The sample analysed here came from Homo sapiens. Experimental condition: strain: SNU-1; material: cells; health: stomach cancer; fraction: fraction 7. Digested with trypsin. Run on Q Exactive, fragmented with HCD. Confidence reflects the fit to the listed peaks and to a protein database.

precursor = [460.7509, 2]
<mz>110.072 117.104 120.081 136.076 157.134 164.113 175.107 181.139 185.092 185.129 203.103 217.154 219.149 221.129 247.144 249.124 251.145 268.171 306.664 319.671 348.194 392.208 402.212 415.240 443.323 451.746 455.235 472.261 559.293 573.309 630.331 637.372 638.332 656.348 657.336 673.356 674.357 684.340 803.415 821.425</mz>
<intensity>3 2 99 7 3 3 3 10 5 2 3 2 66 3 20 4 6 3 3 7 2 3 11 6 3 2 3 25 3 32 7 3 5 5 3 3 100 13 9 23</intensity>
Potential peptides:
1) VFTTGFSR[Label:13C(6)] [high]
PTMs: a heavy SILAC label on R8
Formula: C36[13C]6H63N11O12
Theoretical neutral mass: 919.4859 Da
Backbone bonds with an ion: 7 of 7
Neutral mass: 919.487 Da
Order taken from the database: none
Peak assignments: 181.139 (y1+), 268.171 (y2+), 415.240 (y3+), 472.261 (y4+), 573.309 (y5+), 674.357 (y6+), 821.425 (y7+), 247.144 (b2+), 348.194 (b3+), 164.113 (y1-NH3+), 251.145 (y2-NH3+), 455.235 (y4-NH3+), 656.348 (y6-H2O+), 657.336 (y6-NH3+), 803.415 (y7-H2O+), 402.212 (y7-H2O++), 219.149 (a2+), 451.746 (precursor-H2O++), 175.107 (int. TT-CO), 185.092 (int. TT-H2O), 203.103 (int. TT), 221.129 (int. FT-CO), 249.124 (int. FT), 120.081 (immonium F)